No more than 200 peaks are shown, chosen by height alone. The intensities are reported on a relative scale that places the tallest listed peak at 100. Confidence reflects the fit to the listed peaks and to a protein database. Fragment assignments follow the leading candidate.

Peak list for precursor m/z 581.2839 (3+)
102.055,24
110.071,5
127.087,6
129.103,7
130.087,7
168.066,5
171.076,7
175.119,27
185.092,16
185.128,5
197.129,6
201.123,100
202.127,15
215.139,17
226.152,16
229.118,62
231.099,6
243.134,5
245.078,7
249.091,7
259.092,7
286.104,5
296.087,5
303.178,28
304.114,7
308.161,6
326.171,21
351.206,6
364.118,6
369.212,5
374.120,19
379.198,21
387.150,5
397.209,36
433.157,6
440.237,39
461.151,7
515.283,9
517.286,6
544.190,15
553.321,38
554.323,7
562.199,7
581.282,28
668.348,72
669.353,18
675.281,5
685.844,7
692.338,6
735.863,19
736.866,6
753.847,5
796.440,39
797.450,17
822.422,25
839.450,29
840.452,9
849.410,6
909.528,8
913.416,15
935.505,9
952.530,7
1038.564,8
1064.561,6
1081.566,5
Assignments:
y1 +R 175.119
y2 +Q 303.178
y3 +H 440.237
y4 +L 553.321
y5 +D 668.348
y6 +K 796.440
y7 +I 909.528
y8 +E 1038.564
y12^2+ 735.863
p^3+ 581.282
TSD-H2O internal 286.104
TSD internal 304.114
DEE internal 374.120
ETSD internal 433.157
SDEE internal 461.151
imm. E 102.055
imm. H 110.071
y4 13C 554.323
y5 13C 669.353
y6 13C 797.450
Likeliest peptide: (carb)-VETSDEEIKDLHQR
Confidence: 85%
Chemical formula: C71H116N22O29 | Intensity explained: 42% | Bond coverage: 9 of 13 | Protein match: Epoxide hydrolase 1 (Ephx1, Q9D379) | Location: 53-66 | Protein's organism: Mus musculus | Order taken from the database: V1-E2, T3-E6

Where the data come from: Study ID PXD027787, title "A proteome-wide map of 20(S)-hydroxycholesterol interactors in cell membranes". Biological source: Mus musculus. Sample details: strain: NIH3T3; material: cell lysate; extract: biotinylated 20(S)-hydroxycholesterol probe pulldown. Peptides were generated by digestion with trypsin. Ion dissociation was performed by HCD.